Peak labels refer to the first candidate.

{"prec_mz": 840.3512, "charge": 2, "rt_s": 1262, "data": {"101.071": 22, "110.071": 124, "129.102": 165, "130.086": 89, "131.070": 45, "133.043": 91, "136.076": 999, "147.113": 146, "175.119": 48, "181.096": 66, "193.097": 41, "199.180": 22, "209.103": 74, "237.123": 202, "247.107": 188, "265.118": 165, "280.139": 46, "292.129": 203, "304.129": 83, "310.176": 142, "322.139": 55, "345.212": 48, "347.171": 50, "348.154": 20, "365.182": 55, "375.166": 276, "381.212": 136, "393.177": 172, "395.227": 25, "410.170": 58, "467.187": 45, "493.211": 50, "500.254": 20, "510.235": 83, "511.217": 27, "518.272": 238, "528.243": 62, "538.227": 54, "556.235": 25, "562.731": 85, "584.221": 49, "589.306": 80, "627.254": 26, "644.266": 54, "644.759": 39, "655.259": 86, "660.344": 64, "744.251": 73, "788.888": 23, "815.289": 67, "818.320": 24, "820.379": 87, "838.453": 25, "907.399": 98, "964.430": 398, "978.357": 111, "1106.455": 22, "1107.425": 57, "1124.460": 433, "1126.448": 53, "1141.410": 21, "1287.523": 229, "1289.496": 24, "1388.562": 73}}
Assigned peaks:
| m/z | ion |
|---|---|
| 147.11 | y1 +K |
| 310.18 | y2 +Y |
| 381.21 | y3 +A |
| 518.27 | y4 +H |
| 589.31 | y5 +A |
| 660.34 | y6 +A |
| 820.38 | y7 +C[Carbamidomethyl] |
| 907.40 | y8 +S |
| 964.43 | y9 +G |
| 1124.46 | y10 +C[Carbamidomethyl] |
| 562.73 | y10^2 |
| 1287.52 | y11 +Y |
| 644.27 | y11^2 |
| 1388.56 | y12 +T |
| 292.13 | b3 +AGY |
| 393.18 | b4 +T |
| 556.24 | b5 +Y |
| 129.10 | y1-H2O |
| 130.09 | y1-NH3 |
| 1106.46 | y10-H2O |
| 1107.43 | y10-NH3 |
| 375.17 | b4-H2O |
| 538.23 | b5-H2O |
| 101.07 | a2 |
| 365.18 | a4 |
| 528.24 | a5 |
| 209.10 | internal AH |
| 237.12 | internal YT-CO |
| 247.11 | internal YT-H2O |
| 265.12 | internal YT |
| 280.14 | internal AAH |
| 304.13 | internal GYT-H2O |
| 322.14 | internal GYT |
| 110.07 | imm H |
| 133.04 | imm C(cam) |
| 136.08 | imm Y |
Match: AGYTYC[Carbamidomethyl]GSC[Carbamidomethyl]AAHAYK [99%]
Modifications: carbamidomethylation on C6 and carbamidomethylation on C9
Precursor mass error: +0.6 ppm
Share of listed intensity explained: 81%
Bond coverage: 12 of 14
From protein: Protein MEMO1 (MEMO1, Q9Y316)
Species: Homo sapiens
Measured neutral mass: 1678.688 Da
Order not shown by the fragments: A1-Y3

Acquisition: Taxonomy: Homo sapiens. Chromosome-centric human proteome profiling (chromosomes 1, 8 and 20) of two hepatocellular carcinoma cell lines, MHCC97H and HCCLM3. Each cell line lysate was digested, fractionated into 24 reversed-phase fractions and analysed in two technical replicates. Conditions of this sample: run type: fraction series; strain: MHCC97H; material: cells; health: hepatocellular carcinoma; method: Q Exactive, data-dependent LC-MS/MS. Fragmentation was done with HCD.